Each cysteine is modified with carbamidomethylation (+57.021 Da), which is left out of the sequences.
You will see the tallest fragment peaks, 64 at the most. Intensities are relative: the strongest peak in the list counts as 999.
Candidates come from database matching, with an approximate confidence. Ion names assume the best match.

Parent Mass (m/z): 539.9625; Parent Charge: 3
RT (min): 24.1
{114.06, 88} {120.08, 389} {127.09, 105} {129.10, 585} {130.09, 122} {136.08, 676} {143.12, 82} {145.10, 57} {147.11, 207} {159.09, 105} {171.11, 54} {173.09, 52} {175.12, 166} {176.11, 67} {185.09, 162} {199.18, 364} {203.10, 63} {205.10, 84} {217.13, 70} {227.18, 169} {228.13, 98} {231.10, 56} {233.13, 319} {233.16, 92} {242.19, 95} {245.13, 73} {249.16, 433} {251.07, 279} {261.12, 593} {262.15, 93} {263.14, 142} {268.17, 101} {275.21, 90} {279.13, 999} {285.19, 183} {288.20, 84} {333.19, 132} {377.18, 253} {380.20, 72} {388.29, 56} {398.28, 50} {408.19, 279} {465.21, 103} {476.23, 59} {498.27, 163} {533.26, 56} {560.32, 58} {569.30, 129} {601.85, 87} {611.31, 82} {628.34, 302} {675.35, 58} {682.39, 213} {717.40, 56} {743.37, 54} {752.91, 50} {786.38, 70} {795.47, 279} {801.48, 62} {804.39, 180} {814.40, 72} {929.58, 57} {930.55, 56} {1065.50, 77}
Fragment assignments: 175.12 y_1, 288.20 y_2, 628.34 y_5, 743.37 y_6, 814.40 y_7, 476.23 y_8^2, 1065.50 y_10, 533.26 y_10^2, 611.31 y_12^2, 227.18 b_2, 199.18 a_2
Candidates: {"IIAVGVGGHADPNELR": "90%"}
Modified residues: none; Formula: C70H116N22O22; Calculated monoisotopic mass: 1616.8635 Da; Error: +1.4 ppm; Bonds covered: 9 of 15; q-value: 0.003; Observed mass: 1616.866 Da; Peptide ends: one end was not made by the enzyme; Residues the ladder does not order: A3-V4, G5-V6, P12-E14

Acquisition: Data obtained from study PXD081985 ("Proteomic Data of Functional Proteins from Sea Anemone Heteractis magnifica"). The sample: organism: Heteractis magnifica; material: tentacle tissue. The digesting enzyme was trypsin. Instrument: Q Exactive (fragmentation by HCD).